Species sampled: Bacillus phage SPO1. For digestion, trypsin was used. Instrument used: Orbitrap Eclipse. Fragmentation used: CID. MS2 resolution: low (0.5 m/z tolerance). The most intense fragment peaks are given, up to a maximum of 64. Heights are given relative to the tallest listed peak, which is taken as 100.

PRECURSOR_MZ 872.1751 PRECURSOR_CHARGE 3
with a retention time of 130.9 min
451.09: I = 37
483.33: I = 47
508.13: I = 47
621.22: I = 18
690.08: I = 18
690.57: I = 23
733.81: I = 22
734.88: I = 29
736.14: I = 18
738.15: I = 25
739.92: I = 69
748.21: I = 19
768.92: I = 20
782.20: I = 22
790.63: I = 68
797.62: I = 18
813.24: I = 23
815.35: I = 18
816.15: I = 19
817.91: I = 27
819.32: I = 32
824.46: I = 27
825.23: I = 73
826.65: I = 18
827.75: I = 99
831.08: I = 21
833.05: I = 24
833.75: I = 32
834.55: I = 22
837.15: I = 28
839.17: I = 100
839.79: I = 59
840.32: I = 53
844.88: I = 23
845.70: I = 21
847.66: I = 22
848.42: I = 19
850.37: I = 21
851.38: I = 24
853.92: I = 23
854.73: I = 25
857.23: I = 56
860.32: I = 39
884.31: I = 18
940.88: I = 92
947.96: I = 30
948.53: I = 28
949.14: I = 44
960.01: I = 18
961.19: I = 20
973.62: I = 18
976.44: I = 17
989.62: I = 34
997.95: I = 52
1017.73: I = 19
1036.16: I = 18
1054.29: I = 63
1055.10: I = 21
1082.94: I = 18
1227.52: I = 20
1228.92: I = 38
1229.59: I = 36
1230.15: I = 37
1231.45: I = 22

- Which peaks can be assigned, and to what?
  451.09,y1 +K(+304.21)
851.38,y5
948.53,y6 +P
483.33,b3^2+ +(+304.21)-K(+304.21)ID
690.57,b7^2+
739.92,b8^2+ +V
790.63,b9^2+ +T
1082.94,b15^2+
973.62,b13-H2O^2+
825.23,y13^2+ or b10-H2O^2+

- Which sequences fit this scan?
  {"(+304.21)-K(+304.21)IDGVEEVTSPLSAEK(+304.21)": "95%"}

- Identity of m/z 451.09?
  The peak at m/z 451.09 is the ion y1, which here means the last residue (K), charge 1+.

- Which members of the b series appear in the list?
  b3, b7, b8, b9 and b15.

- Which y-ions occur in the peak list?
  y1, y5 and y6.